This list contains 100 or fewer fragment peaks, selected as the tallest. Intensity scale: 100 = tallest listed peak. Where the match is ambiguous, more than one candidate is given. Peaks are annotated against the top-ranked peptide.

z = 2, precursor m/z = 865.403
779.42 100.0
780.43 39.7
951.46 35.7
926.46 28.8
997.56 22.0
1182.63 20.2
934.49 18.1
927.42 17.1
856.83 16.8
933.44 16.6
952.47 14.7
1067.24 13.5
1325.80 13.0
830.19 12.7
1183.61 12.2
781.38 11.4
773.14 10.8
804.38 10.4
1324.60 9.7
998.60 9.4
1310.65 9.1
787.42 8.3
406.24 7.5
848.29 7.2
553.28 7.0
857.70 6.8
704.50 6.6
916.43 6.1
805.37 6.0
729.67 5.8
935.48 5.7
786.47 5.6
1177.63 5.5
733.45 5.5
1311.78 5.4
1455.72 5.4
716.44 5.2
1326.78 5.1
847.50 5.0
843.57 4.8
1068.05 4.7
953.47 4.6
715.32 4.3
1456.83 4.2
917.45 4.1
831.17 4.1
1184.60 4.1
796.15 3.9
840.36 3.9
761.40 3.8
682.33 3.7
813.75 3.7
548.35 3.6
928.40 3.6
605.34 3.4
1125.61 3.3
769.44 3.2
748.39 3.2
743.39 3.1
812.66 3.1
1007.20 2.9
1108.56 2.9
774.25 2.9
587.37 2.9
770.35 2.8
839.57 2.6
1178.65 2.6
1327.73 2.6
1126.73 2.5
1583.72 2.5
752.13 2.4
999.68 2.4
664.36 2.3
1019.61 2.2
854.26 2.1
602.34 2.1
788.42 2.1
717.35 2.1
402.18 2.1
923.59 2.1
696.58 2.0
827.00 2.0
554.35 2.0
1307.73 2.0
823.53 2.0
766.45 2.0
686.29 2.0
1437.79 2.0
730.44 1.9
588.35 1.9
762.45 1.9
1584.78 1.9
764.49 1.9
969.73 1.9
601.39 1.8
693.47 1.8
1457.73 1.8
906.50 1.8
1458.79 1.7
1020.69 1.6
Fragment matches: 406.24 is y3 | 553.28 is y4 | 682.33 is y5 | 779.42 is y6 | 926.46 is y7 | 997.56 is y8 | 1125.61 is y9 | 1182.63 is y10 | 1310.65 is y11 | 773.14 is y13²⁺ | 548.35 is b5 | 605.34 is b6 | 733.45 is b7 | 804.38 is b8 | 951.46 is b9 | 1177.63 is b11 | 1324.60 is b12 | 1455.72 is b13 | 1583.72 is b14 | 664.36 is y5-H2O | 761.40 is y6-H2O | 1108.56 is y9-NH3 | 402.18 is b4-H2O | 587.37 is b6-H2O | 715.32 is b7-H2O | 786.47 is b8-H2O | 787.42 is b8-NH3 | 933.44 is b9-H2O | 934.49 is b9-NH3 | 554.35 is y4 M+1 | 780.43 is y6 M+1 | 788.42 is b8-NH3 M+1 | 805.37 is b8 M+1 | 927.42 is y7 M+1 | 935.48 is b9-NH3 M+1 | 952.47 is b9 M+1 | 998.60 is y8 M+1 | 1126.73 is y9 M+1 | 1178.65 is b11 M+1 | 1183.61 is y10 M+1 | 1311.78 is y11 M+1 | 1456.83 is b13 M+1 | 1584.78 is b14 M+1
Top candidate: GQSFQGQAFPEFMQK, 99%
Mods: none
Share of listed intensity explained: 68%
Residues the ladder does not order: G1-Q2, S3-F4

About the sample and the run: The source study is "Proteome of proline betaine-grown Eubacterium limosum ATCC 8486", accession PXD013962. Species sampled: Eubacterium limosum. Experimental condition: strain: ATCC 8486; material: cells; medium: defined medium with 50 mM proline betaine; treatment: growth substrate proline betaine. The proteins had been digested by trypsin. These spectra were measured on Orbitrap Fusion. Fragment m/z values are accurate only to about 0.5.